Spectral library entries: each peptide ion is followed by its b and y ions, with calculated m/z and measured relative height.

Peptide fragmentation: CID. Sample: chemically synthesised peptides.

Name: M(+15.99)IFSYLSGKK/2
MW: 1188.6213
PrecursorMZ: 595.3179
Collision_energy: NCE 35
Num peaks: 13
261.127 166 b2
332.229 33 y3
408.195 150 b3
419.261 100 y4
465.258 100 y8^2
495.227 17 b4
532.345 117 y5
695.409 133 y6
771.375 33 b6
782.441 450 y7
929.509 999 y8
1042.593 33 y9
1043.523 50 b9

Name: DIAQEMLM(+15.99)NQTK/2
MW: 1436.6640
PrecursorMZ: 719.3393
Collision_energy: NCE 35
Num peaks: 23
229.118 96 b2
248.160 96 y2
300.155 85 b3
375.694 11 y6^2
376.219 64 y3
428.214 117 b4
490.262 563 y4
557.257 287 b5
569.765 191 y9^2
605.284 999 y10^2
637.297 670 y5
661.826 42 y11^2
688.297 351 b6
750.381 553 y6
801.381 383 b7
881.422 563 y7
948.417 478 b8
1010.465 595 y8
1062.459 96 b9
1138.523 138 y9
1190.518 223 b10
1209.560 96 y10
1291.566 266 b11

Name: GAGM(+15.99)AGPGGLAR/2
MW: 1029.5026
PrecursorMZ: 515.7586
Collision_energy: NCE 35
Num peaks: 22
175.119 70 y1
186.087 40 b3
246.156 130 y2
285.672 20 y6^2
333.123 220 b4
359.240 70 y3
404.160 290 b5
416.262 140 y4
423.219 210 y9^2
451.729 509 y10^2
461.181 200 b6
473.283 40 y5
487.248 70 y11^2
570.336 879 y6
615.255 40 b8
627.357 999 y7
672.277 20 b9
698.394 669 y8
785.361 70 b10
845.430 20 y9
856.398 80 b11
902.451 30 y10

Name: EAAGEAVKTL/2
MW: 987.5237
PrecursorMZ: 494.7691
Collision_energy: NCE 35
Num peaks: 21
201.087 80 b2
233.150 390 y2
272.124 130 b3
329.146 100 b4
330.700 20 y6^2
359.211 40 y7^2
361.245 999 y3
394.729 130 y8^2
429.222 160 b9^2
430.248 60 y9^2
458.188 150 b5
460.313 390 y4
529.225 90 b6
531.350 709 y5
628.294 340 b7
660.393 120 y6
717.414 300 y7
756.389 260 b8
788.451 200 y8
857.436 140 b9
859.488 70 y9

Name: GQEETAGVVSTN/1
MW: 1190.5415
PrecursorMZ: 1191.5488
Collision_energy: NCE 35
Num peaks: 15
420.209 10 y4
444.173 20 b4
519.277 10 y5
545.220 20 b5
576.299 80 y6
616.257 50 b6
647.336 60 y7
673.279 30 b7
748.384 70 y8
772.347 519 b8
871.416 999 b9
877.426 50 y9
958.448 260 b10
1006.469 90 y10
1059.495 619 b11

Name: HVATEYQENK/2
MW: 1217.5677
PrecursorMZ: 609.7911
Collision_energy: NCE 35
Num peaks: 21
237.135 280 b2
261.156 60 y2
308.172 20 b3
390.198 20 y3
409.219 20 b4
456.209 20 y7^2
479.717 20 b8^2
491.727 10 y8^2
518.257 40 y4
536.738 40 b9^2
538.262 80 b5
541.262 40 y9^2
681.320 140 y5
701.325 90 b6
810.363 80 y6
829.384 140 b7
911.411 310 y7
958.427 210 b8
982.448 999 y8
1072.469 90 b9
1081.516 300 y9

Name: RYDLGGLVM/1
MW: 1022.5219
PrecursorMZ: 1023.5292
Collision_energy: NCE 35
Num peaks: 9
320.172 80 b2
435.199 999 b3
548.283 120 b4
589.338 30 y6
605.304 110 b5
662.326 190 b6
775.410 430 b7
867.428 80 y8
874.478 819 b8

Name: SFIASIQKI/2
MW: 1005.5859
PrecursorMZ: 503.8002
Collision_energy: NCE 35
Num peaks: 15
235.108 609 b2
260.197 300 y2
330.208 40 y6^2
348.192 519 b3
386.750 280 y7^2
388.255 180 y3
419.229 370 b4
438.253 719 b8^2
460.284 80 y8^2
588.372 509 y5
619.345 180 b6
659.409 999 y6
747.404 400 b7
772.493 889 y7
875.499 470 b8

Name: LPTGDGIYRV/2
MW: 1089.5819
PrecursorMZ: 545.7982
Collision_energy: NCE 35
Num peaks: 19
211.144 50 b2
274.187 30 y2
304.182 10 y5^2
312.192 30 b3
361.695 10 y6^2
369.213 10 b4
437.251 130 y3
440.730 50 y8^2
484.240 80 b5
487.259 220 b9^2
489.256 999 y9^2
550.335 10 y4
607.356 150 y5
654.346 30 b7
722.383 60 y6
779.405 160 y7
817.409 10 b8
880.452 260 y8
977.505 60 y9

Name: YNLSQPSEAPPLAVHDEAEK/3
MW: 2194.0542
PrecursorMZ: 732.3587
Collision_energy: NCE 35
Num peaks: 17
278.114 60 b2
391.198 40 b3
476.235 10 y4
478.230 20 b4
603.312 50 y11^2
606.288 110 b5
638.830 40 y12^2
703.341 10 b6
795.394 999 y15^2
859.423 70 y16^2
860.420 20 b16^2
902.939 270 y17^2
959.481 160 y18^2
960.460 50 b18^2
990.453 10 b9
1016.503 10 y19^2
1205.616 50 y11

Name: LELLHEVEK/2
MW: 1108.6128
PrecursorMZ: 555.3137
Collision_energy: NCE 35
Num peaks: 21
243.134 659 b2
276.155 80 y2
303.684 20 b5^2
321.166 130 y5^2
356.218 450 b3
375.224 130 y3
377.708 60 y6^2
417.740 40 b7^2
434.250 929 y7^2
469.302 100 b4
482.261 80 b8^2
498.772 390 y8^2
504.266 320 y4
606.361 310 b5
641.325 999 y5
735.404 230 b6
754.409 679 y6
834.472 180 b7
867.493 849 y7
963.515 260 b8
996.536 60 y8

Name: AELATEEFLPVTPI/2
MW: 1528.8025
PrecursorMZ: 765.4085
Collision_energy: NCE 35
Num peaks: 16
229.155 70 y2
330.202 90 y3
486.256 20 b5
526.324 819 y5
615.298 100 b6
639.408 110 y6
744.341 50 b7
786.476 40 y7
891.409 120 b8
915.519 170 y8
1004.494 999 b9
1044.561 40 y9
1145.609 30 y10
1200.615 140 b11
1216.646 20 y11
1301.662 200 b12

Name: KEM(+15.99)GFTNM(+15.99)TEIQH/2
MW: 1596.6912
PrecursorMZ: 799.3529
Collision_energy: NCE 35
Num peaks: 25
284.135 107 y2
397.219 214 y3
405.180 71 b3
526.262 107 y4
568.756 36 y9^2
601.247 71 b10^2
609.270 178 b5
627.310 178 y5
657.789 36 b11^2
670.784 107 y11^2
710.318 178 b6
721.818 71 b12^2
735.305 999 y12^2
774.345 143 y6
824.361 107 b7
888.388 250 y7
971.396 107 b8
989.436 428 y8
1072.444 107 b9
1136.504 71 y9
1193.526 214 y10
1201.486 428 b10
1314.570 678 b11
1340.561 107 y11
1442.629 963 b12

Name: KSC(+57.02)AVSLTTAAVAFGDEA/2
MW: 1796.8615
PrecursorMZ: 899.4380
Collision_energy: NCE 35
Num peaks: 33
334.124 20 y3
391.146 40 y4
447.202 10 b4
474.745 20 b9^2
538.214 130 y5
546.270 50 b5
595.316 50 b12^2
609.251 110 y6
630.834 50 b13^2
633.302 30 b6
704.369 60 b14^2
708.320 100 y7
746.387 80 b7
779.357 90 y8
790.393 170 b16^2
847.434 140 b8
850.394 100 y9
854.914 999 b17^2
948.482 50 b9
951.442 40 y10
1019.519 110 b10
1052.490 60 y11
1090.556 120 b11
1165.573 20 y12
1189.625 240 b12
1252.606 30 y13
1260.662 140 b13
1351.674 60 y14
1407.730 90 b14
1422.711 20 y15
1464.752 30 b15
1579.778 30 b16
1669.774 10 y17